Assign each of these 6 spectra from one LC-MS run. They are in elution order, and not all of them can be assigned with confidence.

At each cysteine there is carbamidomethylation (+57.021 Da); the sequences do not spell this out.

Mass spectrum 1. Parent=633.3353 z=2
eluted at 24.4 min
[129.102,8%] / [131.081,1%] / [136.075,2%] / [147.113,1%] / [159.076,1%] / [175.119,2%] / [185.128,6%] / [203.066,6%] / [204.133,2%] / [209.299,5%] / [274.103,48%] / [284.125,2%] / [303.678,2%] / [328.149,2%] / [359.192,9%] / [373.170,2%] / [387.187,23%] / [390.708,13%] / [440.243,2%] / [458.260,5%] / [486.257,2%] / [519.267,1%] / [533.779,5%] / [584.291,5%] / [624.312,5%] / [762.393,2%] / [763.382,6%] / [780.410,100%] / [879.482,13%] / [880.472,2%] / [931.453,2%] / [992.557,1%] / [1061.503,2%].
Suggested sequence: SDALVPVNHASR
How sure: 99%
Modified residues: none
Precursor error: +2.9 ppm
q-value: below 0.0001
Neutral mass: 1264.656 Da
Peak labels: [(780.41, "y7"), (274.10, "b3"), (387.19, "b4"), (390.71, "y7²⁺"), (879.48, "y8"), (359.19, "a4"), (763.38, "y7-NH3"), (203.07, "b2"), (185.13, "AL internal"), (584.29, "y5"), (458.26, "a5"), (175.12, "y1"), (440.24, "y8²⁺"), (486.26, "b5"), (762.39, "y7-H2O"), (992.56, "y9"), (131.08, "AS-CO internal"), (519.27, "PVNHA internal"), (159.08, "AS internal")]

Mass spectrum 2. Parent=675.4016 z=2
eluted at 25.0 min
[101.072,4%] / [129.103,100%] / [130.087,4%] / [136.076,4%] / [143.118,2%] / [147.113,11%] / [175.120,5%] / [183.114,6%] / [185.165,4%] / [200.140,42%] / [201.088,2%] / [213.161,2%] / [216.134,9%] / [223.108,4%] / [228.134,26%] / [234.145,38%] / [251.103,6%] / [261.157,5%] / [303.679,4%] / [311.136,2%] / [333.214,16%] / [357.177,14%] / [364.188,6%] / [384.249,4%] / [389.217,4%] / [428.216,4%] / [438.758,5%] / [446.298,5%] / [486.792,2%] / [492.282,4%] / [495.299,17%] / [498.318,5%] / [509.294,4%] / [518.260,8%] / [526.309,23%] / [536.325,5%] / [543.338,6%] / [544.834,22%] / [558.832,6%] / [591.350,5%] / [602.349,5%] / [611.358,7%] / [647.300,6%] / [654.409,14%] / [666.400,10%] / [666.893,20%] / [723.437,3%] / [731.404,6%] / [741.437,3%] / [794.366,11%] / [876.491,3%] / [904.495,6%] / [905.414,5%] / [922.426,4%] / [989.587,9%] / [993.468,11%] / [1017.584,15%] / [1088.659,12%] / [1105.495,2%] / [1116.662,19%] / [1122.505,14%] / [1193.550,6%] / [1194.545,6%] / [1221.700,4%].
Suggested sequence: RAQAVKSYLVSK
How sure: 99%
Modified residues: none
Precursor error: +4.4 ppm
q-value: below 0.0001
Neutral mass: 1348.789 Da
Peak labels: [(129.10, "y1-H2O"), (234.15, "y2"), (526.31, "b5"), (666.89, "precursor-NH3²⁺"), (1116.66, "b10"), (333.21, "y3"), (1017.58, "b9"), (654.41, "b6"), (1088.66, "a10"), (147.11, "y1"), (666.40, "precursor-H2O²⁺"), (989.59, "a9"), (216.13, "y2-H2O"), (904.50, "b8"), (558.83, "b10²⁺"), (364.19, "SYL internal"), (446.30, "y4"), (591.35, "y5-H2O"), (498.32, "a5"), (602.35, "b11²⁺"), (136.08, "Imm-Y"), (130.09, "y1-NH3"), (509.29, "b9²⁺"), (492.28, "KSYL internal"), (101.07, "Imm-Q"), (741.44, "b7"), (723.44, "b7-H2O")]

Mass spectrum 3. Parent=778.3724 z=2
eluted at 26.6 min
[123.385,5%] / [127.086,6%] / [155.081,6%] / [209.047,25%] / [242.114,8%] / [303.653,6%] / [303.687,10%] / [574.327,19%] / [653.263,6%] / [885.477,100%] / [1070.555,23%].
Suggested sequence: GPSEDGQPVDVQATR
How sure: 90%
Modified residues: none
Precursor error: +1.8 ppm
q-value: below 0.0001
Neutral mass: 1554.730 Da
Peak labels: [(885.48, "y8"), (1070.56, "y10"), (574.33, "y5"), (242.11, "b3"), (127.09, "a2"), (155.08, "b2")]

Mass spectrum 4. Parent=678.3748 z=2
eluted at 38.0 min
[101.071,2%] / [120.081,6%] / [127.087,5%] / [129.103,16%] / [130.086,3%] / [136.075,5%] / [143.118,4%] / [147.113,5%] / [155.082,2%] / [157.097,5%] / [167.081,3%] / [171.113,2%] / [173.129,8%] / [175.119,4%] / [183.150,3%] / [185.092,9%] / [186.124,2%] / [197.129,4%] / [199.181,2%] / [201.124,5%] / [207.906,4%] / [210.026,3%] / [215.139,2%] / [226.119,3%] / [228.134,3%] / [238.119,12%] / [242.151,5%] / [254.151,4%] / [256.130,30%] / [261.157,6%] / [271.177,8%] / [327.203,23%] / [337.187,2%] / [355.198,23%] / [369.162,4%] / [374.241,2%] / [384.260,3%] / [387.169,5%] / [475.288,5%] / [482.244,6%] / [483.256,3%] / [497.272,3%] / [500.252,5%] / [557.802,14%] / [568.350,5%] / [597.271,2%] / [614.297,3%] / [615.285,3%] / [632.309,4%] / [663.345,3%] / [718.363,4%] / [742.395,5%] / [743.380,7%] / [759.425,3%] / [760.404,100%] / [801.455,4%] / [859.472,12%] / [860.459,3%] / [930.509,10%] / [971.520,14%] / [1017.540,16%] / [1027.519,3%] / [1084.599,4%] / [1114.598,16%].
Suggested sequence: AGLPSAVPGMTINK
How sure: 99%
Modified residues: none
Precursor error: +5.3 ppm
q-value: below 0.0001
Neutral mass: 1354.735 Da
Peak labels: [(760.40, "y7"), (256.13, "PSA internal"), (355.20, "GLPS internal"), (129.10, "y1-H2O"), (1114.60, "y11"), (1017.54, "y10"), (557.80, "y11²⁺"), (238.12, "PSA-H2O internal"), (859.47, "y8"), (930.51, "y9"), (185.09, "PS internal"), (743.38, "y7-NH3"), (261.16, "y2"), (147.11, "y1"), (242.15, "b3"), (387.17, "PGMT internal"), (127.09, "PG-CO internal"), (475.29, "y4"), (742.40, "y7-H2O"), (157.10, "PS-CO internal"), (500.25, "PGMTI internal"), (254.15, "VPG internal"), (197.13, "VP internal"), (143.12, "GL-CO internal"), (130.09, "y1-NH3"), (228.13, "IN internal"), (663.35, "y6"), (614.30, "PGMTIN internal"), (167.08, "PS-H2O internal"), (497.27, "b6"), (374.24, "y3"), (171.11, "GL internal"), (155.08, "PG internal"), (215.14, "TI internal"), (101.07, "a2")]

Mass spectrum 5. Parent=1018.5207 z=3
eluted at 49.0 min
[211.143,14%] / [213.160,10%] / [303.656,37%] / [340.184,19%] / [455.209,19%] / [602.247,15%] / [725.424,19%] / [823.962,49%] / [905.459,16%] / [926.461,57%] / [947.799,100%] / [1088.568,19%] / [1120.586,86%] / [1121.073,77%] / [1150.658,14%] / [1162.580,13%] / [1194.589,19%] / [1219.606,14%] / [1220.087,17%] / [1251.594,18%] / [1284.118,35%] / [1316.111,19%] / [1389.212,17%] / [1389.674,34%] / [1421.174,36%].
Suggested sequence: IVPIEDM(+15.99)PYM(+15.99)ADGRPADVVLNPLGVPSR
How sure: 60%
Neutral mass: 3052.540 Da
Peak labels: [(1120.59, "y21²⁺"), (823.96, "y16²⁺"), (1421.17, "y26²⁺"), (1284.12, "y24-CH4SO²⁺"), (1316.11, "y24²⁺"), (725.42, "y7"), (340.18, "PIE internal"), (1088.57, "y21-CH4SO²⁺"), (455.21, "PIED internal"), (1251.59, "y23²⁺"), (602.25, "PIEDM(+15.99) internal"), (213.16, "b2")]

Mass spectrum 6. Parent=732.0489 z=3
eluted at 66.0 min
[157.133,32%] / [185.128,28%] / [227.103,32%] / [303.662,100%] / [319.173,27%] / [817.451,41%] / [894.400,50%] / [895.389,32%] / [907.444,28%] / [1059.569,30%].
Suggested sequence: ALFKLESGVNLQNGAFADSGR
How sure: 60%
Neutral mass: 2193.125 Da
Peak labels: [(894.40, "y9"), (157.13, "a2"), (1059.57, "b10"), (185.13, "b2"), (319.17, "y3")]

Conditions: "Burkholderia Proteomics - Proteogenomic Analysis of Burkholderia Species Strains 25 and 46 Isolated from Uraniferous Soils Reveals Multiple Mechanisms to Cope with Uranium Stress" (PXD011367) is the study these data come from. The biological material was derived from Burkholderia sp. H5.7(2011). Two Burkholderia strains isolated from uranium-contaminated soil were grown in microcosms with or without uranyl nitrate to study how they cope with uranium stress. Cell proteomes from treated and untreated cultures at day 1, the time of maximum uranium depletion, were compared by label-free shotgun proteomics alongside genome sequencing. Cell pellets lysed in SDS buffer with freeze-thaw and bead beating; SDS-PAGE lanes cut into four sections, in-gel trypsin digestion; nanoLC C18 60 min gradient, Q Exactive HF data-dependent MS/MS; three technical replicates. Recorded for this sample: strain: SRS-46; genome: SAMN08567954; material: cells; treatment: uranyl nitrate; dose: 1000 µM uranium; time: 1 day; medium: 4 M medium with 0.04% yeast extract. The digestion used trypsin.